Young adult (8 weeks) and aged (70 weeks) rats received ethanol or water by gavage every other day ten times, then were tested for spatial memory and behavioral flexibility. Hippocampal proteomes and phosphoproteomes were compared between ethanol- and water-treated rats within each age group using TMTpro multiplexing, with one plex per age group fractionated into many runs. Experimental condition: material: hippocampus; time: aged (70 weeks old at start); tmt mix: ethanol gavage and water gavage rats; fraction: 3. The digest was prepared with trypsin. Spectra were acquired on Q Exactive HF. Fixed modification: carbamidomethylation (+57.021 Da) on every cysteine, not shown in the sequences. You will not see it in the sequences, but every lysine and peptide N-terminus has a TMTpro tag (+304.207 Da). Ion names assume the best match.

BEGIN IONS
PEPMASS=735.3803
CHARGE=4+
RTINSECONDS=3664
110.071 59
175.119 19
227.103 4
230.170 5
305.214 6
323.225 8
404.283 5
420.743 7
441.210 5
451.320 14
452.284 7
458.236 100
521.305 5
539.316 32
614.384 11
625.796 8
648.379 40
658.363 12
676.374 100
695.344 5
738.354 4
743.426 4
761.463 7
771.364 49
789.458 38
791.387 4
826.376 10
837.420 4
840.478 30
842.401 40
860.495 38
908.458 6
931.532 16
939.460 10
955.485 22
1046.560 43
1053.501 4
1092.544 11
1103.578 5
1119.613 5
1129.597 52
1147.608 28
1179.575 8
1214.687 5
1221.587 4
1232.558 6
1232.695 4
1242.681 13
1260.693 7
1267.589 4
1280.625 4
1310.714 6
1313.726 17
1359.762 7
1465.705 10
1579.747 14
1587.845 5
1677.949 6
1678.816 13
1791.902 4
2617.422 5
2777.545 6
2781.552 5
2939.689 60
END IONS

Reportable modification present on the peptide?
No.

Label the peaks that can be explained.
175.119	y1+
458.236	y4+
771.364	y7+
842.401	y8+
955.485	y9+
1092.544	y10+
1179.575	y11+
1280.625	y12+
1465.705	y15+
1579.747	y16+
1678.816	y17+
1791.902	y18+
452.284	b1+
539.316	b2+
676.374	b3+
789.458	b4+
860.495	b5+
931.532	b6+
1046.560	b7+
1147.608	b8+
1260.693	b9+
1359.762	b10+
1587.845	b13+
441.210	y4-NH3+
521.305	b2-H2O+
658.363	b3-H2O+
1129.597	b8-H2O+
1242.681	b9-H2O+
648.379	a3+
761.463	a4+
1119.613	a8+
1232.695	a9+
110.071	imm H
305.214	whole tag

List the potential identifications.
FSHLAADTIVNGGATSHLAPTDPADR - 99%

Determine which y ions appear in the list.
y1, y4, y7, y8, y9, y10, y11, y12, y15, y16, y17 and y18.

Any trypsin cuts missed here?
None present.

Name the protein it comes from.
Huntingtin-interacting protein 1-related protein (Hip1r, Q99PW9), residues 706 to 731 (shared; other genes: 1).

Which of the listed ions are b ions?
b1, b2, b3, b4, b5, b6, b7, b8, b9, b10 and b13.